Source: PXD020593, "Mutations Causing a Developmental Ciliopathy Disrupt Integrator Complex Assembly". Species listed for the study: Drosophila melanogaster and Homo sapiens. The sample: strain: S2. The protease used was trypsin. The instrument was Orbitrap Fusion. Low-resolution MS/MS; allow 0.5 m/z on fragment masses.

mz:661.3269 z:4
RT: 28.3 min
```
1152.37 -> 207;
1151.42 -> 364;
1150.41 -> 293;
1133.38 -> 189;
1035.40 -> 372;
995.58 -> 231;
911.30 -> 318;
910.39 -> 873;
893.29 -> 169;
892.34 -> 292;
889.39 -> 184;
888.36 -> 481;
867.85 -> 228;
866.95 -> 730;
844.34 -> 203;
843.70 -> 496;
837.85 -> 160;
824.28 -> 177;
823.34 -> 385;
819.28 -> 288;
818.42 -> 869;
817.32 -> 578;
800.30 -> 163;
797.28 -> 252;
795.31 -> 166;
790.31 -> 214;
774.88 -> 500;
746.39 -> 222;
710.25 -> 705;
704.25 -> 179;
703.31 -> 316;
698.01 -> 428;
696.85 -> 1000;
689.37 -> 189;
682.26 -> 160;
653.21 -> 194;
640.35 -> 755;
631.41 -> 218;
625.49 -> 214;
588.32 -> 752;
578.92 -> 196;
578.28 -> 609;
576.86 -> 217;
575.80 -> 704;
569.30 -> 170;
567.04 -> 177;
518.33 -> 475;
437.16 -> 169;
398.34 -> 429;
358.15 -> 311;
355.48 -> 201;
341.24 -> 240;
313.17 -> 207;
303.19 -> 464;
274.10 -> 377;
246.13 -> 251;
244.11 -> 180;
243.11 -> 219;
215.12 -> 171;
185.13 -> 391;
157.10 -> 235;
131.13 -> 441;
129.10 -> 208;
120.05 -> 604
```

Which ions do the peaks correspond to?
F immonium 120.05 | y1-H2O 129.10 | a2 246.13 | b2 274.10 | y2 303.19 | y9^2+ 518.33 | y10^2+ 575.80 | y16^3+ 578.28 | y5 588.32 | y11^2+ 640.35 | b5 653.21 | b13^2+ or a6 682.26 | y12^2+ 696.85 | y6 703.31 | y6 isotope 704.25 | b6 710.25 | y13^2+ 746.39 | y14^2+ 774.88 | a7 or b15-H2O^2+ 795.31 | y7-NH3 800.30 | y7 817.32 | y15^2+ 818.42 | b7 823.34 | b7 isotope 824.28 | y23^3+ 843.70 | y16^2+ 866.95 | y8 888.36 | y8 isotope 889.39 | b8-H2O 892.34 | b8-H2O isotope 893.29 | b8 or y17^2+ 910.39 | y19^2+ 995.58 | y9 1035.40 | b11-H2O or y10-NH3 1133.38 | y10 1150.41 | b11 1151.42 | b11 isotope 1152.37

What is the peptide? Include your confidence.
LC[Carbamidomethyl]LEHGISPSGVLEDFANDGLDRK (very strong)